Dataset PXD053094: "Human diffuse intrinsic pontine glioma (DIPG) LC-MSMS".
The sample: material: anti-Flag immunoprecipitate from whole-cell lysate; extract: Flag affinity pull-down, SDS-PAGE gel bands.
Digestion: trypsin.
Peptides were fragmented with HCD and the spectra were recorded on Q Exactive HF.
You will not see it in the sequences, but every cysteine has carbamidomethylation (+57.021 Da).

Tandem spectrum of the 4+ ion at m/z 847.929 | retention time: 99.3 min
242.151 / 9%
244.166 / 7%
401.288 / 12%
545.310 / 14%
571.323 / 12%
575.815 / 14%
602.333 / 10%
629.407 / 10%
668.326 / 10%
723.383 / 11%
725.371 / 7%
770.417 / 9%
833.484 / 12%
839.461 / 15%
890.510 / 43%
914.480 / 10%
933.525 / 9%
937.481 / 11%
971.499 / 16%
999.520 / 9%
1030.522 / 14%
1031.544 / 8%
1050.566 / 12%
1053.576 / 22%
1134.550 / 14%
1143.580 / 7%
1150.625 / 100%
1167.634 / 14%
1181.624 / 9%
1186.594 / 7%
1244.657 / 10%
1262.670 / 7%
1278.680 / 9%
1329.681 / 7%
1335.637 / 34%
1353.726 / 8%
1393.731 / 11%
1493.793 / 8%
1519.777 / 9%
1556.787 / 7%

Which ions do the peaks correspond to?
401.29 = y3 | 629.41 = y5 | 833.48 = y7 | 890.51 = y8 | 1053.58 = y9 | 1150.63 = y10 | 575.82 = y10(2+) | 1278.68 = y11 | 1393.73 = y12 | 1556.79 = y13 | 545.31 = b6 | 602.33 = b7 | 770.42 = b9 | 914.48 = b11 | 971.50 = b12 | 1134.55 = b13 | 1335.64 = b16 | 1519.78 = b18 | 242.15 = internal GLA

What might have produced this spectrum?
GPPPPVGPAGSGYSGGLALAEYDQPYGGFLDILR
Confidence: 99%
Also possible: none in contention

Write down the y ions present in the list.
y3, y5, y7, y8, y9, y10, y11, y12 and y13.